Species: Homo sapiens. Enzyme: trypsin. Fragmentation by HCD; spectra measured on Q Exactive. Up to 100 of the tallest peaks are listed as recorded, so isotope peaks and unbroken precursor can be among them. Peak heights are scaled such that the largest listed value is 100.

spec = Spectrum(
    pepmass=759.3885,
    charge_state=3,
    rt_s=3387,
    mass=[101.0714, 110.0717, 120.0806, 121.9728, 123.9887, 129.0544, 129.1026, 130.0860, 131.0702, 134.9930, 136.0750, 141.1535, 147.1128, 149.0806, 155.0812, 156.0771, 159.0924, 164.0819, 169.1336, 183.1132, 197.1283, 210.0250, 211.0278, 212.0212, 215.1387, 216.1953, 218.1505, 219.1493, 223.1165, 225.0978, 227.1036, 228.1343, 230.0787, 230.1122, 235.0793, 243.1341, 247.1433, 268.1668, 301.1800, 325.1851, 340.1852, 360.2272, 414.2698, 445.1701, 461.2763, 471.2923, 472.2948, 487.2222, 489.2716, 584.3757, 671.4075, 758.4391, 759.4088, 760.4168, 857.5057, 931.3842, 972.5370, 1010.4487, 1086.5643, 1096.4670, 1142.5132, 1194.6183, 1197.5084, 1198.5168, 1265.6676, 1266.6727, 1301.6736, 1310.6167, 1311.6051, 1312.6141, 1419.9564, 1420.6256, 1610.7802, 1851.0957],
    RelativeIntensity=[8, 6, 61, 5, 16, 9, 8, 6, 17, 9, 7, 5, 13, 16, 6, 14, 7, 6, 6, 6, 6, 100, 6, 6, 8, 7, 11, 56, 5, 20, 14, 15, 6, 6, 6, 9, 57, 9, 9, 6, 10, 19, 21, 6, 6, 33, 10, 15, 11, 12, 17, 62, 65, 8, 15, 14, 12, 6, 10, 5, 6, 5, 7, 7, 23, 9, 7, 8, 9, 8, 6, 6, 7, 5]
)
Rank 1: FVLEPELM(ox)SGANDVSSLGPVAK - 0.99
PTMs: oxidation on M8; Calculated monoisotopic mass: 2275.1406 Da; Error: +1.3 ppm; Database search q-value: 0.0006; Neutral mass: 2275.144 Da; Order not shown by the fragments: F1-V2, P5-M8, S9-A11, V14-S15, P19-V20
Ion assignments: 147.1128 = y1; 218.1505 = y2; 414.2698 = y4; 471.2923 = y5; 584.3757 = y6; 671.4075 = y7; 857.5057 = y9; 972.5370 = y10; 1086.5643 = y11; 1301.6736 = y14; 247.1433 = b2; 360.2272 = b3; 489.2716 = b4; 129.1026 = y1-H2O; 130.0860 = y1-NH3; 219.1493 = a2; 461.2763 = a4; 155.0812 = int. GP; 169.1336 = int. PV-CO; 197.1283 = int. PV; 215.1387 = int. LE-CO; 227.1036 = int. EP; 230.0787 = int. ND; 243.1341 = int. LE; 268.1668 = int. LGP; 325.1851 = int. GPVA; 340.1852 = int. LEP; 487.2222 = int. PELM(ox); 120.0806 = immonium F; 472.2948 = y5 iso1